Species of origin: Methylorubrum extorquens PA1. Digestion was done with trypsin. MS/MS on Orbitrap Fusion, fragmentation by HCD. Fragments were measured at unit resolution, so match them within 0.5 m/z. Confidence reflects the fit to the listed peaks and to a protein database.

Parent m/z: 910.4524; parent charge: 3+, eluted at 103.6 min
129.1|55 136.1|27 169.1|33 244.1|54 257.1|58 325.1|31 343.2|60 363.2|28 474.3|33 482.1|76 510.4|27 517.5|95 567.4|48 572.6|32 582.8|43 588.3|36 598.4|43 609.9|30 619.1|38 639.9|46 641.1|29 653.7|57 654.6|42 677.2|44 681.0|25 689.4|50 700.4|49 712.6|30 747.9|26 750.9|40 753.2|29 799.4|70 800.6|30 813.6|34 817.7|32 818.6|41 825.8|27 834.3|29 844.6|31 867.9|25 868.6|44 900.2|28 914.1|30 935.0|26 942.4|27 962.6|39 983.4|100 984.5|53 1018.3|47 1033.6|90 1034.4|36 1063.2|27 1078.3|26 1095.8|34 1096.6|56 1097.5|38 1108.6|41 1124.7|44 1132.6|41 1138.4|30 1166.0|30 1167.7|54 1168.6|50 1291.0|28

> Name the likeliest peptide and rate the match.
KVDPFIVYAMAAAGQALDDADWHPK
ID confidence: secure, 99%

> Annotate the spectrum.
| m/z | ion |
|---|---|
| 129.1 | y(1)-H2O |
| 136.1 | Imm-Y |
| 244.1 | y(2) |
| 343.2 | b(3) |
| 363.2 | y(3)-H2O |
| 482.1 | b(8) 2+ |
| 517.5 | b(9) 2+ |
| 567.4 | y(4) |
| 582.8 | b(10) 2+ |
| 677.2 | y(12) 2+ |
| 689.4 | b(13) 2+ |
| 700.4 | b(6) |
| 712.6 | y(13) 2+ |
| 747.9 | y(14) 2+ |
| 753.2 | y(6) |
| 799.4 | b(7) |
| 800.6 | b(7) M+1 |
| 817.7 | b(16) 2+ |
| 867.9 | y(24) 3+ |
| 868.6 | y(7) |
| 962.6 | b(8) |
| 983.4 | y(8) |
| 984.5 | y(8) M+1 |
| 1033.6 | b(9) |
| 1034.4 | b(9) M+1 |
| 1063.2 | y(20)-H2O 2+ |
| 1096.6 | y(9) |
| 1097.5 | y(9) M+1 |
| 1167.7 | y(10) |
| 1168.6 | y(10) M+1 |

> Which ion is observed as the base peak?
That peak, m/z 983.4, is y(8): the last 8 residues (DDADWHPK), charge 1+.

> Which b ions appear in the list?
b3, b6, b7, b8, b9, b10, b13 and b16.